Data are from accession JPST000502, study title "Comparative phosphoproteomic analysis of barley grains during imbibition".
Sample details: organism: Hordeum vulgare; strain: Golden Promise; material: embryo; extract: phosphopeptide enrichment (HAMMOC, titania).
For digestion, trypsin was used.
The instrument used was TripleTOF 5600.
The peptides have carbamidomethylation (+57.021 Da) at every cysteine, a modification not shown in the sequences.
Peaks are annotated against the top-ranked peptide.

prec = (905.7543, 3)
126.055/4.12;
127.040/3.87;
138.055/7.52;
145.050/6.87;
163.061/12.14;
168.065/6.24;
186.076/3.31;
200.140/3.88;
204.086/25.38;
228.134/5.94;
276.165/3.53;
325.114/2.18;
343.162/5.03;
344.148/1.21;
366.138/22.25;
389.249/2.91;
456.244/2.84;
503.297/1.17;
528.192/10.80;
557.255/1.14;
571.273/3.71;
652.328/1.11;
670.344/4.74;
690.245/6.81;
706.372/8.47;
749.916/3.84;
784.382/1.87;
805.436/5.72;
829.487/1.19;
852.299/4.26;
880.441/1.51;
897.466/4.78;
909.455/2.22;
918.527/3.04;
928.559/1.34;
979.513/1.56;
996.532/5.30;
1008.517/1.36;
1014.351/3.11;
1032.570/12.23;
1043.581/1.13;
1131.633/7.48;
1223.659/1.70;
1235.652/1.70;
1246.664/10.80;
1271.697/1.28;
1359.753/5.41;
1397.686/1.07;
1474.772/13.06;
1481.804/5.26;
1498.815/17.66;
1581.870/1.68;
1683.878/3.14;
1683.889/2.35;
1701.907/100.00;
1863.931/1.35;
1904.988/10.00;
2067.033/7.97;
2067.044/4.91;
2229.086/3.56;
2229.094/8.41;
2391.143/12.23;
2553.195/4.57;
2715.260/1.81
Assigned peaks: y2+ +TR (276.17), y3+ +I (389.25), y4+ +N (503.30), y7+ +NLV (829.49), y8+ +V (928.56), y9+ +D (1043.58), y11+ +DL (1271.70), b2+ +NL (228.13), b3+ +D (343.16), b4+ +L (456.24), b5+ +D (571.27), b6+ +V (670.34), b7+ +N (784.38), b8+ +L (897.47), b9+ +V (996.53), b11+ +NI (1223.66), b6-H2O+ (652.33), b8-NH3+ (880.44), b9-NH3+ (979.51), a2+ (200.14), HexNAc fragment oxonium (138.06), HexNAc-2H2O oxonium (168.07), HexNAc-H2O oxonium (186.08), HexNAc oxonium (204.09), HexHexNAc oxonium (366.14), Hex2HexNAc oxonium (528.19), Y0++ (749.92), Y0+ (1498.82), Y1+ (1701.91), Y2+ (1904.99), Y3+ (2067.03), Y4+ (2229.09), Y5+ (2391.14)
First choice: NLDLDVNLVN[Glycan:HexNAc2Hex5]ITR (90%)
Calculated mass: 2714.2380 Da | Share of listed intensity explained: 65% | Backbone bonds with an ion: 10 of 12 | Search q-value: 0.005 | Precursor neutral mass: 2714.241 Da | Residues the ladder does not order: N1-L2, T12-R13